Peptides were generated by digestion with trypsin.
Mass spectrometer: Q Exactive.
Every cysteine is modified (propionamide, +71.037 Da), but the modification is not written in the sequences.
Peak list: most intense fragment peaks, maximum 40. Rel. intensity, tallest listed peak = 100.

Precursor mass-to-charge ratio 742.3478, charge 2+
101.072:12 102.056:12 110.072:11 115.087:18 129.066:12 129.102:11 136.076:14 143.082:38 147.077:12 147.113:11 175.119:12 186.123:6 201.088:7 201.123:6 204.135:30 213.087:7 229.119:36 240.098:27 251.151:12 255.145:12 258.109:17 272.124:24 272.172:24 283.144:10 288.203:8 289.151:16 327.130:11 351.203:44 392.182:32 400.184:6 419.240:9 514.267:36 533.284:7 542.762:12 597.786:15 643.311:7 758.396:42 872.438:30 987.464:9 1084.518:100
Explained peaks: {"175.12": "y(1) +R", "272.17": "y(2) +P", "419.24": "y(3) +F", "533.28": "y(4) +N", "758.40": "y(6) +PQ", "872.44": "y(7) +N", "987.46": "y(8) +D", "1084.52": "y(9) +P", "542.76": "y(9)^2+", "143.08": "b(2) +AA", "272.12": "b(3) +E", "400.18": "b(4) +Q", "255.15": "y(2)-NH3", "597.79": "y(10)-H2O^2+", "115.09": "a(2)", "201.09": "int(AE)", "213.09": "int(PD)", "240.10": "int(EQ-H2O)", "258.11": "int(EQ)", "327.13": "int(PDN)", "101.07": "immonium Q", "102.06": "immonium E"}
Peptide candidates:
  AAEQPDNPQNFPR	99%
Modified residues: none
Elemental formula: C63H94N20O22
Precursor mass error: -2.8 ppm
Intensity explained: 59%
Bonds covered: 10 of 12
Termini: one end was not made by the enzyme
Residues the ladder does not order: P8-Q9